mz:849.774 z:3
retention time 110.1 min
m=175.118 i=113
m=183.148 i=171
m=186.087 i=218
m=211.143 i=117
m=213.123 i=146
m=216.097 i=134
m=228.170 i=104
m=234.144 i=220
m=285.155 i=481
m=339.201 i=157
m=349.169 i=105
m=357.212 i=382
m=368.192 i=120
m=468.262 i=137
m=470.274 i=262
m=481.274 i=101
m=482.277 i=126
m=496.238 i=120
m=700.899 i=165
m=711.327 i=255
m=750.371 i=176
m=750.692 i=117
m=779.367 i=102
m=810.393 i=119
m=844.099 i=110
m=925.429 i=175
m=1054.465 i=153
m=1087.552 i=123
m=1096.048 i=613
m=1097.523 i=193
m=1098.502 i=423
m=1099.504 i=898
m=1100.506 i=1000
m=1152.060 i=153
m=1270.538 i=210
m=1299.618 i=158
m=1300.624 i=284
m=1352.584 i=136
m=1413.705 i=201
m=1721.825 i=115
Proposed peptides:
- KVEPPFKPLLQSEEDVSQFDSK 0.99
Mods: none | Formula: C115H179N27O38 | Explained intensity: 37% | Backbone bonds with an ion: 11 of 21
Assignments:
  211.143 b2-NH3
  228.170 b2
  234.144 y2
  339.201 b3-H2O
  349.169 y3
  357.212 b3
  470.274 int(PPFK)
  496.238 y4
  711.327 y6
  810.393 y7
  844.099 prec-NH3+++
  925.429 y8
  1054.465 y9
  1096.048 y19++
  1152.060 y20-NH3++
  1270.538 y11
  1721.825 y15

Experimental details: Species in the dataset: Homo sapiens and Mus musculus. The peptides result from digestion with trypsin. Instrument for these spectra: Q Exactive.